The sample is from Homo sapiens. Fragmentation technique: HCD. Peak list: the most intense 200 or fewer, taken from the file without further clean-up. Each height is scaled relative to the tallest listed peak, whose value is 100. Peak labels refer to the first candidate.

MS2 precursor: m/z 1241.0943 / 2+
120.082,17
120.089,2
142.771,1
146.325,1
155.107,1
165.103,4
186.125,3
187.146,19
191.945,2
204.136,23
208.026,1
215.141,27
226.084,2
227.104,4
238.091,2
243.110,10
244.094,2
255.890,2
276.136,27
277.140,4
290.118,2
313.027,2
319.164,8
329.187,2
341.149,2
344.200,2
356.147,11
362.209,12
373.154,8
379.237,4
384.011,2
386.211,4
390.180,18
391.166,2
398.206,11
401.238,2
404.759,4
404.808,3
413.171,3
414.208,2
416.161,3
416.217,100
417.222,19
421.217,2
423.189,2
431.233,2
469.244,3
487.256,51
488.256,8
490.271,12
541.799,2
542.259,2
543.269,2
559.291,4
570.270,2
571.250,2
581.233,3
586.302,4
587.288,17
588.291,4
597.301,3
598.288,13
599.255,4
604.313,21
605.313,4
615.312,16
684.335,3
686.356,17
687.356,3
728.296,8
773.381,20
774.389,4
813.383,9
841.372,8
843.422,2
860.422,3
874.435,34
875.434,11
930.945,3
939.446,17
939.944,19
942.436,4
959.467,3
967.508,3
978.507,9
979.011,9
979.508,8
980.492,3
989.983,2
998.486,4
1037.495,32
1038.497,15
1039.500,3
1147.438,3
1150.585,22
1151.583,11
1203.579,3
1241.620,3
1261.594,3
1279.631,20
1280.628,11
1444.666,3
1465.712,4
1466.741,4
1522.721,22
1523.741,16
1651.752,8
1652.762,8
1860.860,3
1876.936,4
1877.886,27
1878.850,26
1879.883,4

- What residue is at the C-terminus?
  Lysine, written K.

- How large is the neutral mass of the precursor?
  2480.174 Da, calculated as (m/z − 1.00728) × 2.

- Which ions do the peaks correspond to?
  416.217: y(4)
487.256: y(5)
874.435: y(9)
1037.495: y(10)
1877.886: y(17)
215.141: b(2)
276.136: internal FQ
204.136: y(2)
1522.721: y(14)
1150.585: y(11)
604.313: b(5)
1279.631: y(12)
773.381: y(8)
939.944: y(17)++ 13C
417.222: y(4) 13C
187.146: a(2)
390.180: internal FQN
120.082: imm F
939.446: y(17)++
587.288: b(5)-NH3
686.356: y(7)
615.312: y(6)
1038.497: y(10) 13C
598.288: y(6)-NH3
490.271: b(4)
362.209: b(3)
356.147: internal PEE
875.434: y(9) 13C
398.206: y(4)-H2O
1280.628: y(12) 13C
1151.583: y(11) 13C
243.110: internal QN
813.383: b(7)-NH3
728.296: internal PEEGWQ[+0.9840]
488.256: y(5) 13C
1652.762: y(15) 13C
373.154: internal EGW
1651.752: y(15)
319.164: y(3)
227.104: internal PE
1465.712: y(13)
599.255: internal PEEGW
605.313: b(5) 13C
942.436: b(8)-NH3
774.389: y(8) 13C
277.140: internal FQ 13C
586.302: b(5)-H2O
588.291: b(5)-NH3 13C
959.467: b(8)
1860.860: y(17)-NH3
1444.666: b(12)
687.356: y(7) 13C
1039.500: y(10) 13C2
1261.594: y(12)-H2O
684.335: b(6)-NH3
597.301: y(6)-H2O
413.171: internal PEEG
469.244: y(5)-H2O
186.125: y(2)-H2O
423.189: internal YTSA
341.149: internal NPE
344.200: b(3)-H2O

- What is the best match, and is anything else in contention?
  {"TLFQNPEEGWQ[+0.9840]LYTSAQAPDGK": 0.99}

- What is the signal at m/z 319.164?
  m/z: 319.164 | Ion: y(3) | Description: the last 3 residues (DGK), charge 1+

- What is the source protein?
  Noelin-2 (OLFM2, O95897), residues 22 to 43.